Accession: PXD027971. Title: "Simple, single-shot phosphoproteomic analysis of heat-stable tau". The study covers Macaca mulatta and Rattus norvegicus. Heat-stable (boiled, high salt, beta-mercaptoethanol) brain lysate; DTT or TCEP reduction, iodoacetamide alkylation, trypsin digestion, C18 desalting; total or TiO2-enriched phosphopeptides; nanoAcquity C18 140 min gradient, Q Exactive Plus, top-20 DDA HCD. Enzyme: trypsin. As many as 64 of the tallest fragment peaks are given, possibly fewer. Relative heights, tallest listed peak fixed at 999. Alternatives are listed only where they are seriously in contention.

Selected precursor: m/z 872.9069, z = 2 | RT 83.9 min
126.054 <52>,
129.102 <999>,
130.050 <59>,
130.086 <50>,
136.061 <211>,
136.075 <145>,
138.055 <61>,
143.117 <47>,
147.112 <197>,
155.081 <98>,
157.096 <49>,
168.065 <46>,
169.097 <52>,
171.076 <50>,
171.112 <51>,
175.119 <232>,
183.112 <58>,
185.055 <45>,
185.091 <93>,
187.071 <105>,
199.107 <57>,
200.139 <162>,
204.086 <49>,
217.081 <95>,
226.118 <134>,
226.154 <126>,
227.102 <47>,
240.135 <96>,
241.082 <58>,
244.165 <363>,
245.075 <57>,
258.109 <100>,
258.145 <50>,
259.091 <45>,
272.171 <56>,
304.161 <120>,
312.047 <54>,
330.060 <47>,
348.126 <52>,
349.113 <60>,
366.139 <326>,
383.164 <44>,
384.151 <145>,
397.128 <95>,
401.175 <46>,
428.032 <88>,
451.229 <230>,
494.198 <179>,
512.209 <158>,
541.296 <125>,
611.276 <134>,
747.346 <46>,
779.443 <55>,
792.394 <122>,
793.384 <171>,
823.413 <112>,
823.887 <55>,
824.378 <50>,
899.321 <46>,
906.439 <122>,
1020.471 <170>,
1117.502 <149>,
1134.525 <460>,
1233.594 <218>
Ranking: {"(-17.03)-QNGTQVNNNNNIFER": "very high"}
Modifications: cyclisation to pyroglutamate on the N-terminus; Elemental formula: C71H109N25O27; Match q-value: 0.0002; Neutral mass: 1743.799 Da; Residues whose order the peaks leave open: Q1-T4, N10-I12
Fragment assignments:
- y9+, 1134.525
- b4-H2O+, 366.139
- y1+, 175.119
- y3+, 451.229
- y10+, 1233.594
- b5-H2O+, 494.198
- b5+, 512.209
- y9-NH3+, 1117.502
- b4+, 384.151
- b6+, 611.276
- y7+, 906.439
- y6+, 792.394
- y2+, 304.161
- internal NGTQ, 401.175